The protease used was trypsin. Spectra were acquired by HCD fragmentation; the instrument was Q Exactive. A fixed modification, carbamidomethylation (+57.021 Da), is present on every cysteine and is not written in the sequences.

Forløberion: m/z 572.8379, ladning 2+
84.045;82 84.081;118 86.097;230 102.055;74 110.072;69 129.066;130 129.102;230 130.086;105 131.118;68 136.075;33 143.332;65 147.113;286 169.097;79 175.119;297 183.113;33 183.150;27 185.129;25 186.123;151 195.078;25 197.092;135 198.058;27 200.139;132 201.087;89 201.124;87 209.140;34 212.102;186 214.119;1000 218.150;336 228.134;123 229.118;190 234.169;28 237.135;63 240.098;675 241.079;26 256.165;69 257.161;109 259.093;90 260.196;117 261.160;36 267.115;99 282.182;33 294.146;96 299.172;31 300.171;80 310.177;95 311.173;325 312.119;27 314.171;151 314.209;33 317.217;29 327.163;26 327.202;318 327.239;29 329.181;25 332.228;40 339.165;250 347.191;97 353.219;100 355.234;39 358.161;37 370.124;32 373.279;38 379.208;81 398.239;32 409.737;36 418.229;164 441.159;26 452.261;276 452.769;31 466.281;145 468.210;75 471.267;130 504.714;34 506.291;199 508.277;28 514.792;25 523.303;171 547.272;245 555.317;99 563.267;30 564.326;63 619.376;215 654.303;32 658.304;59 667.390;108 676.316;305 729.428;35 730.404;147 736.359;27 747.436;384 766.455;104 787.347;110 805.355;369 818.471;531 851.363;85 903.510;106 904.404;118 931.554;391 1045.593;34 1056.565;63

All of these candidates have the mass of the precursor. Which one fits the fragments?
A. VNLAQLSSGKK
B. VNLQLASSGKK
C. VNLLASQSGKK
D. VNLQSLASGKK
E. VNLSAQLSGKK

Result: A, VNLAQLSSGKK. Matches (b and y ions) = 14 for A, 11 for B, 10 for C, 10 for D and 10 for E.

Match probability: 0.99
What each peak is:
imm. Q-NH3	84.045
imm. K-NH3	84.081
imm. L/I	86.097
y1-H2O	129.102
y1-NH3	130.086
y1	147.113
a2	186.123
b2-NH3	197.092
b2	214.119
internal-NLA	299.172
b3-NH3	310.177
internal-QLS-H2O	311.173
b3	327.202
internal-QLS	329.181
y3	332.228
b4	398.239
y8^2	409.737
y9^2	466.281
y5	506.291
y10-NH3^2	514.792
y10^2	523.303
parent-NH3^2	564.326
y6	619.376
y7-H2O	729.428
y7-NH3	730.404
y7	747.436
y8	818.471
y9	931.554
y10	1045.593